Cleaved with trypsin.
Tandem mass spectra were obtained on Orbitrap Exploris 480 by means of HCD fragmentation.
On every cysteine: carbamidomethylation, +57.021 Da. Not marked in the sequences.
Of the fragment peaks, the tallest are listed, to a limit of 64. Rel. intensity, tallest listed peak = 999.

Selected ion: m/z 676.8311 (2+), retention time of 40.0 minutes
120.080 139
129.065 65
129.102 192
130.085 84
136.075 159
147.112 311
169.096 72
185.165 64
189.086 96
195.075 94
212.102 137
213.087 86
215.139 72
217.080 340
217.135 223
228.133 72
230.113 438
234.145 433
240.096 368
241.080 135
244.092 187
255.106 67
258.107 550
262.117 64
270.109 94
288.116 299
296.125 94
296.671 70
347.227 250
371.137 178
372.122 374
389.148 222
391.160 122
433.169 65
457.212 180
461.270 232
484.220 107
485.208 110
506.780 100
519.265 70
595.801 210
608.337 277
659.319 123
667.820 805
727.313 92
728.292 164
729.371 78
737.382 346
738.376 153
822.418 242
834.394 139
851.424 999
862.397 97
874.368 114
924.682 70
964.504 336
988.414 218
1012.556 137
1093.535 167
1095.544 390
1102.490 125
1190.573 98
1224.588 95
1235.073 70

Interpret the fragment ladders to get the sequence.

The precursor ion (m/z 676.8311, charge 2+) has a neutral mass of 1351.648 Da.

y series (read from the C-terminus; start 19.018, water plus a proton):
y1 147.112: +128.094 = K
y2 234.145: +87.033 = S
y3 347.227: +113.082 = L/I
y4 461.270: +114.043 = N
y5 608.337: +147.067 = F
y6 737.382: +129.045 = E
y7 851.424: +114.042 = N
y8 964.504: +113.080 = L/I
y9 1095.544: +131.040 = M
y10 1224.588: +129.044 = E
Subtracting the last y ion from MH+: 128.07 = Q

b fragments, read from the N-terminus, starting with one proton (1.007):
b2 258.107: +257.100 = a gap, perhaps A + W, or C(+57.02) + P, or E + Q
b3 389.148: +131.041 = M

QEMINEFNLSK, calculated mass 1351.644 Da, is the peptide that was matched. Note that the steps do not separate L from I.

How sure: 0.99
Assigned peaks: 120.080 -> immonium F, 129.102 -> y1-H2O, 130.085 -> y1-NH3, 147.112 -> y1, 228.133 -> IN internal, 230.113 -> a2, 234.145 -> y2, 240.096 -> b2-H2O, 241.080 -> b2-NH3, 244.092 -> NE internal, 258.107 -> b2, 262.117 -> FN internal, 347.227 -> y3, 371.137 -> b3-H2O, 372.122 -> b3-NH3, 389.148 -> b3, 391.160 -> NEF internal, 461.270 -> y4, 484.220 -> b4-H2O, 485.208 -> b4-NH3, 608.337 -> y5, 667.820 -> precursor-H2O^2, 727.313 -> b6-H2O, 728.292 -> b6-NH3, 737.382 -> y6, 834.394 -> y7-NH3, 851.424 -> y7, 874.368 -> b7-H2O, 964.504 -> y8, 988.414 -> b8-H2O, 1095.544 -> y9, 1102.490 -> b9-NH3, 1224.588 -> y10